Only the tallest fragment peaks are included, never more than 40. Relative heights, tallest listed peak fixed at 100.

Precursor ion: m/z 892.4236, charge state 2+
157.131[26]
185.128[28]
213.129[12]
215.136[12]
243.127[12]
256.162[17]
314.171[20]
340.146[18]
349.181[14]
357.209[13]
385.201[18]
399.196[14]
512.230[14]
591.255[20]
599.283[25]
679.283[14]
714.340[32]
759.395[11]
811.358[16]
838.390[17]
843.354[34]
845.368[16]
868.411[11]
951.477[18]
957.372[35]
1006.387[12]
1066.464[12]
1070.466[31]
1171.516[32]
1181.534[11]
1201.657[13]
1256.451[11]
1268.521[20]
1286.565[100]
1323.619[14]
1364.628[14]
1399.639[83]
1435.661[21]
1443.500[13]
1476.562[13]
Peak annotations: {"157.13": "a2+", "185.13": "b2+", "215.14": "internal TL", "256.16": "b3+", "314.17": "internal IAE", "349.18": "y3+", "357.21": "a4+", "385.20": "b4+", "512.23": "y4+", "599.28": "y5+", "714.34": "b7+", "843.35": "y7+", "957.37": "y8+", "1070.47": "y9+", "1171.52": "y10+", "1268.52": "y11-H2O+", "1286.57": "y11+", "1399.64": "y12+", "1435.66": "b13+"}
ID: AIAELDTLNEDSYKDS [firm]
Mods: none
Calculated monoisotopic mass: 1782.8160 Da
Share of listed intensity explained: 66%
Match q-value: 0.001
Precursor neutral mass: 1782.833 Da

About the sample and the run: The sample is from Homo sapiens. The sample: run type: fraction series; strain: IHW09093; material: HLA-homozygous B lymphoblastoid cells; medium: RPMI with 15% fetal bovine serum and sodium pyruvate; extract: HLA-DQ-bound peptides (SPVL3 antibody affinity eluate); fraction: RP-HPLC fraction 20. Enzyme field: none; sample not digested. Mass spectrometer used: TripleTOF 5600.